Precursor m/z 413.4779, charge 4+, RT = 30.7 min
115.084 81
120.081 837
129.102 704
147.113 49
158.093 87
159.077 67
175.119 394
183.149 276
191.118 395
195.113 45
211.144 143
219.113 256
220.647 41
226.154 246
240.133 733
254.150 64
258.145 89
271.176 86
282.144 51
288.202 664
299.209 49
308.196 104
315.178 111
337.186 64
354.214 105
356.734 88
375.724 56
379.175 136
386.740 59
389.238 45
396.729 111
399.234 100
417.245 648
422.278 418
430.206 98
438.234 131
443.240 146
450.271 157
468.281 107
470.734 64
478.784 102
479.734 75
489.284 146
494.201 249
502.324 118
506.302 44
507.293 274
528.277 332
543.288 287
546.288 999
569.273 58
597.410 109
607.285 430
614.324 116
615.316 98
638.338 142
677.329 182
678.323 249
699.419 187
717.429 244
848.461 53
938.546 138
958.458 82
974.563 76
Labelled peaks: [(175.12, "y(1)+ +R"), (288.20, "y(2)+ +L"), (417.25, "y(3)+ +E"), (546.29, "y(4)+ +E"), (677.33, "y(5)+ +M"), (958.46, "y(8)+ +PPS"), (479.73, "y(8)++"), (258.15, "b(2)+ +EK"), (468.28, "b(4)+ +PI"), (974.56, "b(9)+"), (158.09, "y(1)-NH3+"), (271.18, "y(2)-NH3+"), (399.23, "y(3)-H2O+"), (528.28, "y(4)-H2O+"), (470.73, "y(8)-H2O++"), (240.13, "b(2)-H2O+"), (337.19, "b(3)-H2O+"), (450.27, "b(4)-H2O+"), (386.74, "b(7)-H2O++"), (478.78, "b(9)-H2O++"), (282.14, "int PPS"), (308.20, "int PIP"), (507.29, "int PKPPS")]
Proposed peptide: EKPIPKPPSMEELR
Estimated probability: 99%
Could also be: none found
Modifications: none; Formula: C73H123N19O22S; Error: +0.9 ppm; Matched intensity: 43%; Protein: Uncharacterized protein (SMACR_04894, A0A8S8ZH18); Location: 263-276; Measured neutral mass: 1649.882 Da; Stretches of unproven order: E1-K2, P3-I4, P5-K6, P7-S9

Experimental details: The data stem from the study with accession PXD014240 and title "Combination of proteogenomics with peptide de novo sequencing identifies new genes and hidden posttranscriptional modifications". This one is from Sordaria macrospora. Conditions of this sample: strain: R19027 (wild type); genotype: wild type; genome: PRJNA391581; material: mycelium; time: 7 days; medium: BMM liquid medium; method: trypsin digestion, pH 8. The protease used was trypsin.